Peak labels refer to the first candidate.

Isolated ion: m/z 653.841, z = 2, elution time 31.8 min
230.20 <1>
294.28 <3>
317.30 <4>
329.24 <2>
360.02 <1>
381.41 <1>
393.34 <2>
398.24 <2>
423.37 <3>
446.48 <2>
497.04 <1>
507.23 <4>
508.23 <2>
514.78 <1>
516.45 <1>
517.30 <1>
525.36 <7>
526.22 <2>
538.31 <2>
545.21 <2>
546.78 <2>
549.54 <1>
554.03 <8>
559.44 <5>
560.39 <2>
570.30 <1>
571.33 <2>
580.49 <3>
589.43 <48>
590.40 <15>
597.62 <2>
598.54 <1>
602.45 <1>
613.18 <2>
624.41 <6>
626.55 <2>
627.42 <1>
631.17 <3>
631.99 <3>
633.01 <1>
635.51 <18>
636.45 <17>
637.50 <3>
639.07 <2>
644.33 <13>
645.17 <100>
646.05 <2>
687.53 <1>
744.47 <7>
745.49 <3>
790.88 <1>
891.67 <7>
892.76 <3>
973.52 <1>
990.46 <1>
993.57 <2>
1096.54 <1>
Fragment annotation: 317.30 (y3), 559.44 (y5), 744.47 (y7), 891.67 (y8), 525.36 (y10^2), 554.03 (y11^2), 589.43 (y12^2), 580.49 (y12-H2O^2), 398.24 (b5-H2O), 645.17 (precursor-H2O^2), 560.39 (y5 iso1), 745.49 (y7 iso1), 892.76 (y8 iso1)
Ranking: {"EAGGTFGKIEAAR": "99%"}
Elemental formula: C56H91N17O19
Calculated mass: 1305.6677 Da
Intensity explained: 59%
Bond coverage: 7 of 12
Measured neutral mass: 1305.667 Da

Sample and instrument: The origin of the sample is Magallana gigas. The sample: material: gill mitochondria. The sample was digested using trypsin. These are CID spectra. The fragment scans are low resolution (about ±0.5 m/z).